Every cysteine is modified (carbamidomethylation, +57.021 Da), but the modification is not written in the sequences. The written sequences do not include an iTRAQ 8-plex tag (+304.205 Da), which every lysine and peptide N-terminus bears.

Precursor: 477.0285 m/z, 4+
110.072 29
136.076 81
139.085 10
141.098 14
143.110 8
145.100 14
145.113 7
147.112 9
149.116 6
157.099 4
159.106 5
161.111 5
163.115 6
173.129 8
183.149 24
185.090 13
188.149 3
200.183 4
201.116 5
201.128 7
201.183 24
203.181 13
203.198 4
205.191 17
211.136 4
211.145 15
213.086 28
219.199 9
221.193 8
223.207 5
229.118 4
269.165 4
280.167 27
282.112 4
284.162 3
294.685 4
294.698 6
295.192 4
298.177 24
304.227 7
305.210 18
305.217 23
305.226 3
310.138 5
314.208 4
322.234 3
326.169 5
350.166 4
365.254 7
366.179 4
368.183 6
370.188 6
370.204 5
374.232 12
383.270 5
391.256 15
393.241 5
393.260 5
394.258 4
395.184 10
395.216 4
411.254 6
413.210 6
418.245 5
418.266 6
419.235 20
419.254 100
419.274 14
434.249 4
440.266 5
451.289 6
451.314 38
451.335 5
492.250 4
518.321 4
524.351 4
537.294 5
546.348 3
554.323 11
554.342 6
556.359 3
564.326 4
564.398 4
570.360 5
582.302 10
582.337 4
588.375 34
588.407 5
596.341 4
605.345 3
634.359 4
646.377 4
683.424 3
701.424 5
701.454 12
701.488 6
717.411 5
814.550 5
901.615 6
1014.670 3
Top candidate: NYPDPLSIIHK
Confidence: near certain
Mods: only the fixed ones; Monoisotopic mass: 1904.0981 Da; Precursor error: -6.9 ppm; Cleavages seen: 8 of 10; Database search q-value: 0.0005; Protein's organism: Felis catus; Precursor neutral mass: 1904.085 Da; Stretches of unproven order: Y2-D4
What each peak is:
m/z 451.314: y(1)
m/z 588.375: y(2)
m/z 701.454: y(3)
m/z 814.550: y(4)
m/z 451.289: y(5)++
m/z 1014.670: y(6)
m/z 556.359: y(7)++
m/z 419.254: b(1)
m/z 570.360: y(2)-H2O
m/z 391.256: a(1)
m/z 554.323: a(2)
m/z 280.167: int PLS-H2O
m/z 298.177: int PLS
m/z 310.138: int PDP
m/z 314.208: int LSI
m/z 326.169: int DPL
m/z 110.072: immonium H
m/z 136.076: immonium Y
m/z 305.210: tag ion

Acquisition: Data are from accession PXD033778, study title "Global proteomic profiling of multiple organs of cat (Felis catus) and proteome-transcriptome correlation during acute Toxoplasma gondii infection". Source species: Felis catus. Recorded for this sample: time: 7 days post-infection. Proteins were digested with trypsin. For these measurements the instrument was TripleTOF 5600.